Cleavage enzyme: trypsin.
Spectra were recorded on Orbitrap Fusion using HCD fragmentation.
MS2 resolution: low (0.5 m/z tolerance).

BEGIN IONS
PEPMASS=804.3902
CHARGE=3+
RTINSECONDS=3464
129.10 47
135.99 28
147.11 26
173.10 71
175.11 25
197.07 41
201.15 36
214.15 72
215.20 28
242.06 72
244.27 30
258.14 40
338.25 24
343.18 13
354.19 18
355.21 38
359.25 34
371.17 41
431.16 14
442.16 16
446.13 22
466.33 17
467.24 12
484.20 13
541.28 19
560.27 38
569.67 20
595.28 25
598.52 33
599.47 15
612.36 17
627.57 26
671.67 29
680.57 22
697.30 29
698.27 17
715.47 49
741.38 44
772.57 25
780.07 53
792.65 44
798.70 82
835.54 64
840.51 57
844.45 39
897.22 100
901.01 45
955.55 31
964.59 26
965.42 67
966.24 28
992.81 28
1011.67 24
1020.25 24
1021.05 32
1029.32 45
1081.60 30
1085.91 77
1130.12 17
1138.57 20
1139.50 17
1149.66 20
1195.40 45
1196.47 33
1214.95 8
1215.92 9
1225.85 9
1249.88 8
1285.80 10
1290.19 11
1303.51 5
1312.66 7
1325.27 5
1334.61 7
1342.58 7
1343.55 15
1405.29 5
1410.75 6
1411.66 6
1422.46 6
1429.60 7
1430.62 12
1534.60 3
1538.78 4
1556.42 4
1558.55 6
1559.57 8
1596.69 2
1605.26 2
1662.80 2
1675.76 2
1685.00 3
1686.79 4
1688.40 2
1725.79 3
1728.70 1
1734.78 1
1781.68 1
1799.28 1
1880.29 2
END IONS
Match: QLLQELQESFGGPTGEHNSPRS
Estimated confidence: 0.99
Formula: C102H159N31O37
Bonds covered: 14 of 21
Precursor neutral mass: 2410.149 Da
Peptide ends: one end was not made by the enzyme
Order taken from the database: Q1-L2, Q4-E5, P13-E16, P20-S22
Fragment ions:
* 214.15 = a2
* 242.06 = b2
* 338.25 = b3-NH3
* 355.21 = b3
* 359.25 = y3
* 446.13 = y4
* 466.33 = b4-NH3
* 541.28 = y10^2
* 560.27 = y5
* 569.67 = y11^2
* 595.28 = b5-NH3
* 598.52 = y12^2
* 612.36 = b5
* 671.67 = y13^2
* 697.30 = y6
* 698.27 = y6 iso1
* 715.47 = y14^2
* 780.07 = y15^2
* 798.70 = precursor-H2O^3
* 964.59 = b8-H2O
* 965.42 = y18^2 or b8-NH3
* 1029.32 = y19^2
* 1081.60 = y10
* 1085.91 = y20^2
* 1138.57 = y11
* 1139.50 = y11 iso1
* 1195.40 = y12
* 1196.47 = y12 iso1
* 1312.66 = b12-H2O
* 1342.58 = y13
* 1410.75 = b13-NH3
* 1411.66 = y14-H2O
* 1429.60 = y14
* 1558.55 = y15
* 1686.79 = y16